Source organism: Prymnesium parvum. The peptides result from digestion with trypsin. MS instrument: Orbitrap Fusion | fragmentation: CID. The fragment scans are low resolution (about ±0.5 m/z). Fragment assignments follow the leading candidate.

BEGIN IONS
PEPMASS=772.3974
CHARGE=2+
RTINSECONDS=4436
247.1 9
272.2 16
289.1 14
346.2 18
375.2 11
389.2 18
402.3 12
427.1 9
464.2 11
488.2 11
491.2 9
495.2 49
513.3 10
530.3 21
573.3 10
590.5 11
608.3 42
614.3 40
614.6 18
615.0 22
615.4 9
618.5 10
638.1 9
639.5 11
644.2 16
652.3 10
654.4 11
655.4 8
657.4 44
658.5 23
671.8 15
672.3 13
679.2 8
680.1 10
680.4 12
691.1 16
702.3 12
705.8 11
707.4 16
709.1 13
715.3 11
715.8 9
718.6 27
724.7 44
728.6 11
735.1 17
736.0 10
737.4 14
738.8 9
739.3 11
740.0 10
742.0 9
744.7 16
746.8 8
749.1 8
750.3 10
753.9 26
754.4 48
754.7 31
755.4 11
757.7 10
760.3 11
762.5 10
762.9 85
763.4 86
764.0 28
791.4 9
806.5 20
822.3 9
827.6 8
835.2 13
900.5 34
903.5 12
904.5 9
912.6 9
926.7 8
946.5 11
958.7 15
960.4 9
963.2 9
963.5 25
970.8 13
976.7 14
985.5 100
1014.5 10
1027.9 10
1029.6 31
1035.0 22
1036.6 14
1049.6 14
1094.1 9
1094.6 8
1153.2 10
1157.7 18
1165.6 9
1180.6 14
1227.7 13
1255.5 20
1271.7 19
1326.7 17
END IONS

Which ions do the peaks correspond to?
y3: 289.1
y4: 402.3
y5: 530.3
y8: 900.5
y9: 1029.6
y10: 1157.7
b6: 644.2
b9: 1014.5
b12: 1326.7
a3 or y3-NH3: 272.2
precursor-H2O++: 763.4

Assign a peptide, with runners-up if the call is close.
LDASQEELQQLAAK (99%)

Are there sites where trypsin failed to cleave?
No missed sites.

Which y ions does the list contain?
y3, y4, y5, y8, y9 and y10.

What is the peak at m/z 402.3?
m/z 402.3 is y4: the last 4 residues (LAAK), charge 1+.

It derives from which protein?
MIR domain-containing protein (AB1Y20_000761, A0AB34K5R9), residues 966 to 979.